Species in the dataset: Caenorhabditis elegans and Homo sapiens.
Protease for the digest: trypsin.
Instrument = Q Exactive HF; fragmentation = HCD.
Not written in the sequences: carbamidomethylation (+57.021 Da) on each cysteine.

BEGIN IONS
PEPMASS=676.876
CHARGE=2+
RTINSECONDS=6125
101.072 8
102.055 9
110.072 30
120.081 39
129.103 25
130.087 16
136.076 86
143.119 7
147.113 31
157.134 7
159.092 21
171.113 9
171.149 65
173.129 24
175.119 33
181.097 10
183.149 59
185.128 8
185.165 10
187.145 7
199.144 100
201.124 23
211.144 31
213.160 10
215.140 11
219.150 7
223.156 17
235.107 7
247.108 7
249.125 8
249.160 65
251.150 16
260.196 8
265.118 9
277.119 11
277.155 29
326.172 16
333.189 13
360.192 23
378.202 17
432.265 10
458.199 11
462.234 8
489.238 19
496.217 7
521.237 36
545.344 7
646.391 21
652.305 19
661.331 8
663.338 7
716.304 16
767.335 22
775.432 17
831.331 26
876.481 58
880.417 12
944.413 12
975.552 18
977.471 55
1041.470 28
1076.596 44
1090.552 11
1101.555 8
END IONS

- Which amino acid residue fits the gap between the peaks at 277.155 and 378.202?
  The difference is 101.047, which corresponds to threonine (T), residue mass 101.048.

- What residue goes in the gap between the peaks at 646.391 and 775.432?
  The gap equals 129.041 and corresponds to glutamate (E), which has a residue mass of 129.043.

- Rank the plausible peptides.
  #1 LYTVTETLVASR 99%

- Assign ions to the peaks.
  102.055 imm E
136.076 imm Y
175.119 y1
249.160 a2
277.155 b2
333.189 y3
360.192 b3-H2O
378.202 b3
545.344 y5
646.391 y6
775.432 y7
876.481 y8
975.552 y9
1076.596 y10

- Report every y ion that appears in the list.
  y1, y3, y5, y6, y7, y8, y9 and y10.

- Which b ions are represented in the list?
  b2 and b3.